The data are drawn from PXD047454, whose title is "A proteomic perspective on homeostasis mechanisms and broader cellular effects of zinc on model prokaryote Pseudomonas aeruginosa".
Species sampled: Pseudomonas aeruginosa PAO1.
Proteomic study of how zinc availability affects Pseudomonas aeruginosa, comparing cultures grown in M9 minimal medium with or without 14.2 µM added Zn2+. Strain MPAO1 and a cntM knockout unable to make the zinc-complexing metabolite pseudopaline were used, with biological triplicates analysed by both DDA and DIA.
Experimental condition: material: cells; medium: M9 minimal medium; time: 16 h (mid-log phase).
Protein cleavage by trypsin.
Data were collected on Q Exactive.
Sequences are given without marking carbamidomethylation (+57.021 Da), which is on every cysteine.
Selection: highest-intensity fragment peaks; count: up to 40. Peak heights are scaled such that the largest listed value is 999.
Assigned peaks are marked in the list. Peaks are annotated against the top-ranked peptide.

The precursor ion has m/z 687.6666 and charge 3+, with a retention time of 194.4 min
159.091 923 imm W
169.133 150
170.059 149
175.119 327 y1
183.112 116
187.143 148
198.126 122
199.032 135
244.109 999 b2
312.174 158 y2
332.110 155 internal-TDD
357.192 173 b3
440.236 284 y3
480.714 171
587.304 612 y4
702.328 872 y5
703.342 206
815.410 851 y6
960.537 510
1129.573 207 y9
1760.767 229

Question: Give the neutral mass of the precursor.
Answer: 2059.978 Da. Working: subtract the proton mass 1.00728 from the m/z, then multiply by 3.

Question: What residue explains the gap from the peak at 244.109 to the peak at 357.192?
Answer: That is a gap of 113.083, so it matches leucine or isoleucine (L/I) (residue mass 113.084).

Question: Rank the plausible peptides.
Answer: WGLLTDDMSNLLDFQHR, 99%

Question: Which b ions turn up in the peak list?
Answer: b2 and b3.